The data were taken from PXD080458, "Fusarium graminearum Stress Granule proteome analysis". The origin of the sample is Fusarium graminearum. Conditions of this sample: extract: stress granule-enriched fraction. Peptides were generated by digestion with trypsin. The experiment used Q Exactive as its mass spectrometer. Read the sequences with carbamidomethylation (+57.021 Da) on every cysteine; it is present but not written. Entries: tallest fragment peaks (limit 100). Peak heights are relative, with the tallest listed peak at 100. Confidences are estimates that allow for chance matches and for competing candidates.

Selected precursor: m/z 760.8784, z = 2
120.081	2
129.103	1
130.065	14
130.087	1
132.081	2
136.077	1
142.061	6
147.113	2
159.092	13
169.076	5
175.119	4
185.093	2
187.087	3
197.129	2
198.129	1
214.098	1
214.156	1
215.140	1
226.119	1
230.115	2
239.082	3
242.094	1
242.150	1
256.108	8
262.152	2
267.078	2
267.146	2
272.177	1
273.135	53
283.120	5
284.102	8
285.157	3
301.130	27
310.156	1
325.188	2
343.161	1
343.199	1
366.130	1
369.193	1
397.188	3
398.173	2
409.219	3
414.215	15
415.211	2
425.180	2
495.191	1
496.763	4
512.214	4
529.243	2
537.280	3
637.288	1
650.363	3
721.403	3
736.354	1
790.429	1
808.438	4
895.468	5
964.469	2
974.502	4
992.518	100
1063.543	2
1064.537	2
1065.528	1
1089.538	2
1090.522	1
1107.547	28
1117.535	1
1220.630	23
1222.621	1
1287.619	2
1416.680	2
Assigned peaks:
  175.119 y1
  262.152 y2
  409.219 y3
  537.280 y4
  650.363 y5
  721.403 y6
  808.438 y7
  895.468 y8
  992.518 y9
  496.763 y9^2+
  1107.547 y10
  1220.630 y11
  301.130 b2
  414.215 b3
  529.243 b4
  790.429 y7-18
  974.502 y9-18
  1089.538 y10-18
  1090.522 y10-17
  283.120 b2-18
  284.102 b2-17
  397.188 b3-17
  512.214 b4-17
  273.135 a2
  185.093 PS internal
  214.156 LQ-28 internal
  242.150 LQ internal
  343.161 PSSA internal
  120.081 immonium F
  159.092 immonium W
Proposed peptide: NWLDPSSALQFSR
ID confidence: secure, 99%
Elemental formula: C68H101N19O21
Calculated mass: 1519.7419 Da
Matched intensity: 78%
Bond coverage: 11 of 12
Organism: Gibberella zeae
Observed mass: 1519.742 Da